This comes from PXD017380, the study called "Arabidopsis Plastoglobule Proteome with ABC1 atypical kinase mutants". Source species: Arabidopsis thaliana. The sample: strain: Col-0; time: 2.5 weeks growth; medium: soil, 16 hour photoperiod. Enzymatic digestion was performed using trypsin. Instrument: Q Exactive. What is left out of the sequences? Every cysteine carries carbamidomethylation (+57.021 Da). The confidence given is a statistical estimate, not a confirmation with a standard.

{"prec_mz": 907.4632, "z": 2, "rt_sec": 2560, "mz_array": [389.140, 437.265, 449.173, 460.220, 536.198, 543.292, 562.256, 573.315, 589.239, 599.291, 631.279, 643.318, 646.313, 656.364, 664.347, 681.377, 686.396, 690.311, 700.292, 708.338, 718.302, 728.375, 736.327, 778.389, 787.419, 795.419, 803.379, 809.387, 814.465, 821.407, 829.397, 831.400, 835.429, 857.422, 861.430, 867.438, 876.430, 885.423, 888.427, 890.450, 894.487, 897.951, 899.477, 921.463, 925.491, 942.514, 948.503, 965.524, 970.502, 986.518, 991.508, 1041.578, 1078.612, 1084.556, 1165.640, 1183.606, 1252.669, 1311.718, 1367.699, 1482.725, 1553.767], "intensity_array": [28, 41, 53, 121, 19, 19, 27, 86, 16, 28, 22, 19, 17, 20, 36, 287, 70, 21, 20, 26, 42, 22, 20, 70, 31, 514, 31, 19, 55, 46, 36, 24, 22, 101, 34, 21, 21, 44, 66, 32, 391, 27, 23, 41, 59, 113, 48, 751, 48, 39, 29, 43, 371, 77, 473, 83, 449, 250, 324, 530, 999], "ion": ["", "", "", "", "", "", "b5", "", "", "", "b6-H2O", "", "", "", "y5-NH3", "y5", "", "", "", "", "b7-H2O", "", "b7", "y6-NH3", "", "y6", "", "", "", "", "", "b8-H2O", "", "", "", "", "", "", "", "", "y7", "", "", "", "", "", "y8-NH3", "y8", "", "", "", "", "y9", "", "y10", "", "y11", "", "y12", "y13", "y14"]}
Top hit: IFADDSSLAVNPFYVR (confidence 99%)
Theoretical neutral mass: 1812.9046 Da
Intensity explained: 73%
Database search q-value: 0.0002
Neutral mass: 1812.912 Da
Stretches of unproven order: I1-F2, P12-R16